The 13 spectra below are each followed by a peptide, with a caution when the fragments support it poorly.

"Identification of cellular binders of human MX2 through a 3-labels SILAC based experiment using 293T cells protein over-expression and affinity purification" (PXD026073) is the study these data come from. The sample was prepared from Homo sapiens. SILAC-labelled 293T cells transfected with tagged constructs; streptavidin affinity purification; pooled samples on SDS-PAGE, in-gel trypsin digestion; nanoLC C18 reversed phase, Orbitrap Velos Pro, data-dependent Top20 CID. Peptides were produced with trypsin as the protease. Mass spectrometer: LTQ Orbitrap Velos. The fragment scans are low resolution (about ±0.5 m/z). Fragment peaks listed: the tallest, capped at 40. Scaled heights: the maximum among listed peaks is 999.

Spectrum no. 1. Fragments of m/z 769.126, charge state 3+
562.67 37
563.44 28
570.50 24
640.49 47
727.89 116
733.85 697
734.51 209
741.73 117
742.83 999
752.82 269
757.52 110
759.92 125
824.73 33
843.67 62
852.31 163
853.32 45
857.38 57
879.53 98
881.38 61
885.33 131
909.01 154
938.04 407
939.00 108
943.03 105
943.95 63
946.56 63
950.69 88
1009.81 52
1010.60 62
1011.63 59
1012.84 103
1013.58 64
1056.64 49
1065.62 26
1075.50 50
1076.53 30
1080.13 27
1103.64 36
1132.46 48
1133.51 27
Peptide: none found

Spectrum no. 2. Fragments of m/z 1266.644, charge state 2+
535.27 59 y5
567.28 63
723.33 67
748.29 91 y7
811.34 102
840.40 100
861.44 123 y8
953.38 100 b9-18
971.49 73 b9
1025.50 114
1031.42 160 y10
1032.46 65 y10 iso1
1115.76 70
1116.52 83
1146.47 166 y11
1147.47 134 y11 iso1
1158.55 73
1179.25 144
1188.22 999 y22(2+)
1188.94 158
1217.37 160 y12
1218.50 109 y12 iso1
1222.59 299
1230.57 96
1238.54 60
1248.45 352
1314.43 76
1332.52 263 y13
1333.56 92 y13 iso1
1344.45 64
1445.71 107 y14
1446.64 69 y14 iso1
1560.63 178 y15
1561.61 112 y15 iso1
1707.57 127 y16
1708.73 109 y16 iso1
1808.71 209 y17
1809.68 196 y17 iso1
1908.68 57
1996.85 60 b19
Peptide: GVPQIEVTFDIDAN[Deamidated]GILNVTATDK as its M+1 isotope
Confidence: 90%
Could also be: -

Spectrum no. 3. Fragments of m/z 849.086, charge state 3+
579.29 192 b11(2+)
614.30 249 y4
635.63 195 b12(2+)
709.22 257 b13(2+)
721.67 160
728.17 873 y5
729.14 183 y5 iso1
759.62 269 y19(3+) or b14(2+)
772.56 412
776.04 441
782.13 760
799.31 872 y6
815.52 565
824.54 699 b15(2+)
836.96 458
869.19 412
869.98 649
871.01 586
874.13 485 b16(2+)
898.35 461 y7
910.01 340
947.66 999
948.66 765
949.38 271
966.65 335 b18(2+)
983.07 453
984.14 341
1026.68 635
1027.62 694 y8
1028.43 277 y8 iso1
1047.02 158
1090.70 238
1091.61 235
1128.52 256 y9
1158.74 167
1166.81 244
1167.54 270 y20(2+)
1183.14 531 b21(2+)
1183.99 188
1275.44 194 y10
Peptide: VLGPAAC[Carbamidomethyl]R[Label:13C(6)]NPDIFTEVANC[Carbamidomethyl]C[Carbamidomethyl]IR[Label:13C(6)]
Confidence: 90%
Could also be: -

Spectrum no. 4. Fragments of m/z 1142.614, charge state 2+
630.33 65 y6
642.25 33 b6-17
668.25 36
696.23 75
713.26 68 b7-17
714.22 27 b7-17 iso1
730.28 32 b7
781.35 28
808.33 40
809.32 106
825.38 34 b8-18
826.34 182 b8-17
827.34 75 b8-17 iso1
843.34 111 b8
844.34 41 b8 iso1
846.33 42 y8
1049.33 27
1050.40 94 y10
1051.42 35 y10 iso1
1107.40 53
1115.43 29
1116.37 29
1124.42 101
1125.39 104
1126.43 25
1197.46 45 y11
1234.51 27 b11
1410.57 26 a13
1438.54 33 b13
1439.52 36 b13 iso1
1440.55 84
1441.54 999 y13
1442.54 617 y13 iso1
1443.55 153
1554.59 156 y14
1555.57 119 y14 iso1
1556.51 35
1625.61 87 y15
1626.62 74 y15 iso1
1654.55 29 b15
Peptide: NGFLNLALPFFGFSEPLAAPR[Label:13C(6)]
Confidence: 90%
Could also be: -

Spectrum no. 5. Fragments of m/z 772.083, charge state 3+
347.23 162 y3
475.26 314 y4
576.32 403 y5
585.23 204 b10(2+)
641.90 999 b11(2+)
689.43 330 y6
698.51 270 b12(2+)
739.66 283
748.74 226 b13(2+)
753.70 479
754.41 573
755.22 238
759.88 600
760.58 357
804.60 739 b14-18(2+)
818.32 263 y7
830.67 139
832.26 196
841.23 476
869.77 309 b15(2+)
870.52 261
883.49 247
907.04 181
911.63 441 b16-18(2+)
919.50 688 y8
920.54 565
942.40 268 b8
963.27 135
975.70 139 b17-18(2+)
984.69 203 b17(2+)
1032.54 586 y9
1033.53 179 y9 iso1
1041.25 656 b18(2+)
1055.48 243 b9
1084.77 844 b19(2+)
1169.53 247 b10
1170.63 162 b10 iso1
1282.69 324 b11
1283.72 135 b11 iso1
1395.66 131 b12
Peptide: DPTLTDE[Carbamidomethyl]LLNILTELTQLSK
Confidence: 25%
Could also be: DPTLTD[Carbamidomethyl]ELLNILTELTQLSK (confidence 15%); [Carbamidomethyl]-DPTLTDELLNILTELTQLSK (confidence 10%); D[Carbamidomethyl]PTLTDELLNILTELTQLSK (confidence 10%)
Localization is not certain.

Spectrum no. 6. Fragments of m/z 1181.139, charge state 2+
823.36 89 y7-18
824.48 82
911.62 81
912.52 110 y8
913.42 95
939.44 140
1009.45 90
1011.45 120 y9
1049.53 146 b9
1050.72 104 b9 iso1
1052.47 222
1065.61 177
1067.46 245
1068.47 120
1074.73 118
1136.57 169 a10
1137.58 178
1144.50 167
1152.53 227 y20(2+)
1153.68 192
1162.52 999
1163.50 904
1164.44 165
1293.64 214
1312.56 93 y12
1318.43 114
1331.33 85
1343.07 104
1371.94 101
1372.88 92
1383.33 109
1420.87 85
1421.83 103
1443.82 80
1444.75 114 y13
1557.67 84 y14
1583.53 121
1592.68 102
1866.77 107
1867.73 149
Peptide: GVQYLNEIK[Label:2H(4)]DSVVAGFQWATK[Label:2H(4)]
Confidence: 90%
Could also be: -

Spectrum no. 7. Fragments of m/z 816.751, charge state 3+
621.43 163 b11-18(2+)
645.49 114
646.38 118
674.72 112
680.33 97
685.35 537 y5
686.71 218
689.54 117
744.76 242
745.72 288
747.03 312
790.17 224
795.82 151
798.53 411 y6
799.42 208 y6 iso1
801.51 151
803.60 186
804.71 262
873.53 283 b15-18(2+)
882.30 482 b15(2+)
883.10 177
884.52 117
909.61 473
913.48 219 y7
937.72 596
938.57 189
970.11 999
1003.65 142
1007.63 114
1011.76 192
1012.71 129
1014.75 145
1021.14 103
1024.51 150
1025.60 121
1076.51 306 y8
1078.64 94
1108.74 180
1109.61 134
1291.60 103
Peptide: R[Label:13C(6)]FQAQSLGTTYIYDIPEMFR[Label:13C(6)]
Confidence: 85%
Could also be: -

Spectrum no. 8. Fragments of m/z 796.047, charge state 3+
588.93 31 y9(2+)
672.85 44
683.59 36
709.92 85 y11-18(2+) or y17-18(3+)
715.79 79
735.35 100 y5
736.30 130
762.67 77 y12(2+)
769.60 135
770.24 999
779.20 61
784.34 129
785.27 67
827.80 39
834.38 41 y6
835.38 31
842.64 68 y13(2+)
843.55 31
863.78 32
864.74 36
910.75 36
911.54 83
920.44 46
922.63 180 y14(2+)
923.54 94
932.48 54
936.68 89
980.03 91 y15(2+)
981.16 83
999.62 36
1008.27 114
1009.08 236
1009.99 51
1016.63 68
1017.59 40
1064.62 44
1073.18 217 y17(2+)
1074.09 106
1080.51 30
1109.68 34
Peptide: QLEGDC[Carbamidomethyl]C[Carbamidomethyl]SFITQLVNHFWK[Label:2H(4)]
Confidence: 99%
Could also be: -

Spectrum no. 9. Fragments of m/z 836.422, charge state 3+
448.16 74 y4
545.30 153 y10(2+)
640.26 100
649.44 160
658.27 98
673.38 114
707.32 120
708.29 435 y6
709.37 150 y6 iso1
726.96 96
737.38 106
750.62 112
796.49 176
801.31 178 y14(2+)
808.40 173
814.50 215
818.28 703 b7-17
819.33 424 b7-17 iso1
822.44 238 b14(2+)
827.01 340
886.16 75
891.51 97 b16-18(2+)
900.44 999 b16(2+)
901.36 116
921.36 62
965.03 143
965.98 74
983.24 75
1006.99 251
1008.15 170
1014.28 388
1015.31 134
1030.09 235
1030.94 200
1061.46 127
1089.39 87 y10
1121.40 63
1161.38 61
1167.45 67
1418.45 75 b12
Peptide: R[Label:13C(6)]GPFELEAFYSDPQGVPYPEAK[Label:2H(4)]
Confidence: 80%
Could also be: -

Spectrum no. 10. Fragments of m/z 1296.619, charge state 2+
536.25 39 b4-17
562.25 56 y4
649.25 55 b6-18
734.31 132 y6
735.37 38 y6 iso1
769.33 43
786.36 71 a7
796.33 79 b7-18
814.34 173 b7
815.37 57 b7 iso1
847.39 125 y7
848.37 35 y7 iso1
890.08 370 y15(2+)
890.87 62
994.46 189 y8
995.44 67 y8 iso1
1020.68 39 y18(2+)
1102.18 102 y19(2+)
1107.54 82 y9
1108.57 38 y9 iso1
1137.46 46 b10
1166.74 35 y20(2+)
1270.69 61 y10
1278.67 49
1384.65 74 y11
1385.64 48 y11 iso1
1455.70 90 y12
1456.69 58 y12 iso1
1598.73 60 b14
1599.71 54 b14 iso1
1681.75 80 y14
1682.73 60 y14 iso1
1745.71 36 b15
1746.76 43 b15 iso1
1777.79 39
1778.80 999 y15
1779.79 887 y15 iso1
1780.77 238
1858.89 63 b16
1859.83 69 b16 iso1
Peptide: LFEYGGFPPEANYLFLGDYVDR[Label:13C(6)15N(4)]
Confidence: 99%
Could also be: -

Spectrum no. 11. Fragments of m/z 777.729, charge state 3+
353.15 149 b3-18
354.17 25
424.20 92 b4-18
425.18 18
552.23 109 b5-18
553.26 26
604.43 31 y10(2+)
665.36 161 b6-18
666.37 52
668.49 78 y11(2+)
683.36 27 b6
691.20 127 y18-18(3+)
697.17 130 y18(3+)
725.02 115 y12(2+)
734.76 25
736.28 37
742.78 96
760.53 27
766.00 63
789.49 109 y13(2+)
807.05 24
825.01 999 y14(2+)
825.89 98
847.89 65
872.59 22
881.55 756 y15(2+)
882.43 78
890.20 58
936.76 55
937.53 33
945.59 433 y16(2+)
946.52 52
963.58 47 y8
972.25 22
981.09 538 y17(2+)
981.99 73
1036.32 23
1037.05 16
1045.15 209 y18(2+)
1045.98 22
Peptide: ELQAQIAELQEDFESEK[Label:2H(4)]ASR[Label:13C(6)]
Confidence: 99%
Could also be: -

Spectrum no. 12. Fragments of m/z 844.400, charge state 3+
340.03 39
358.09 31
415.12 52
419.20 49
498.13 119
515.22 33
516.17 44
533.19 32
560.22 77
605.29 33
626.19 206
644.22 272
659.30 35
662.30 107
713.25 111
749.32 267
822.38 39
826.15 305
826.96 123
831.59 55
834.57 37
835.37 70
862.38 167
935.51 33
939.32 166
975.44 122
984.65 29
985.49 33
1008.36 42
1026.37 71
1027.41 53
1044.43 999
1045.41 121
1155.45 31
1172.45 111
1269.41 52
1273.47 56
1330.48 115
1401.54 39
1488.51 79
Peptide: no peptide assigned

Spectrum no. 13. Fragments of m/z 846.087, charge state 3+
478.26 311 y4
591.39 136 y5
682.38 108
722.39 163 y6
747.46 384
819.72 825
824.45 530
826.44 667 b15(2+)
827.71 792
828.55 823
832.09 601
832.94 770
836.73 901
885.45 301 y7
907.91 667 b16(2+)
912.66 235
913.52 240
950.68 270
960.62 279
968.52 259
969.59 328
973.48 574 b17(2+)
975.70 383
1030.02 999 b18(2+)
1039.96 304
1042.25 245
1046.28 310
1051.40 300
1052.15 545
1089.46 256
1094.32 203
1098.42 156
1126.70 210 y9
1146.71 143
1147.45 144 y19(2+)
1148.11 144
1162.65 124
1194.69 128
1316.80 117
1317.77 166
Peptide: NAGATC[Carbamidomethyl]YMNSVIQQLYMIPSIR[Label:13C(6)]
Confidence: 90%
Could also be: -